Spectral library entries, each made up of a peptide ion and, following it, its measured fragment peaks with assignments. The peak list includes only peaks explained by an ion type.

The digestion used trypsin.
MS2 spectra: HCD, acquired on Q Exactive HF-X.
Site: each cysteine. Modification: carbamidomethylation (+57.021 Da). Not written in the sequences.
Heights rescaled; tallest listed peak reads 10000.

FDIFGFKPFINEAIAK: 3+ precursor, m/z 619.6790
120.083 9574 <Imm-F>
129.104 10000 <y1-H2O>
130.089 467 <y1-NH3>
147.115 1290 <y1>
200.142 472 <y2-H2O>
201.126 479 <y2-NH3>
218.153 1832 <y2>
235.111 2743 <a2>
263.106 5250 <b2>
276.174 1384 <internal FK>
315.134 410 <internal NEA>
318.185 502 <internal IFG>
331.237 525 <y3>
352.169 482 <internal FGF>
376.192 1326 <b3>
402.276 612 <y4>
501.791 622 <y9++>
565.840 896 <y10++>
645.363 894 <y6>
667.886 1230 <y12++>
672.342 621 <internal PFINEA>
741.422 2816 <y13++>
758.450 459 <y7>
797.965 1086 <y14++>
855.480 901 <y15++>
1002.575 6274 <y9>
Est. probability: 0.99

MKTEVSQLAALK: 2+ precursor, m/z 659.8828
104.055 652 <Imm-M>
129.104 10000 <y1-H2O>
130.088 773 <y1-NH3>
147.115 2045 <y1>
260.147 2550 <b2>
260.199 1604 <y2>
331.238 589 <y3>
361.196 623 <b3>
594.362 1213 <y11++>
650.876 838 <p-H2O++>
730.457 1423 <y7>
829.530 1007 <y8>
958.569 1180 <y9>
1041.609 694 <y10-H2O>
1059.618 4104 <y10>
Est. probability: 0.99